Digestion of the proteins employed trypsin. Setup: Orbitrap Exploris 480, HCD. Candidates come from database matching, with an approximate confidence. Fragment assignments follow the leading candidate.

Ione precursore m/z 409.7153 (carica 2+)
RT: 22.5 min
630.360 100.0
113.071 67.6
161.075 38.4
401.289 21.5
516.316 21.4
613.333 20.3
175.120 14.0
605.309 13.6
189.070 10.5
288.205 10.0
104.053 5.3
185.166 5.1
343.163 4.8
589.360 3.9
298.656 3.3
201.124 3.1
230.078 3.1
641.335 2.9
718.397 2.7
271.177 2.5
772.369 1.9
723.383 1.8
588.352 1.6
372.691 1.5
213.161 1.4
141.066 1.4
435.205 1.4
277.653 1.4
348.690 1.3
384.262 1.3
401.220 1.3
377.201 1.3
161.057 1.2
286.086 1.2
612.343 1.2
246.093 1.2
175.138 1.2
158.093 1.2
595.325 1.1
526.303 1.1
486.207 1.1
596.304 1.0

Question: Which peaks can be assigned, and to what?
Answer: 175.12 y1 | 288.21 y2 | 401.29 y3 | 516.32 y4 | 630.36 y5 | 189.07 b2 | 158.09 y1-NH3 | 271.18 y2-NH3 | 384.26 y3-NH3 | 612.34 y5-H2O | 613.33 y5-NH3 | 372.69 y6-NH3²⁺ | 286.09 b3-NH3 | 161.08 a2 | 230.08 int(ND) | 246.09 int(MN) | 343.16 int(NDL) | 104.05 imm(M)

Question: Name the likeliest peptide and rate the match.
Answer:
  GMNDLLR: 99%

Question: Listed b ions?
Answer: b2.

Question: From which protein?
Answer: Nucleoid-associated protein DVU_3199 (DVU_3199, Q725L4, Nitratidesulfovibrio vulgaris), residues 3 to 9.

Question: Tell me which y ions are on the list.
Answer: y1, y2, y3, y4 and y5.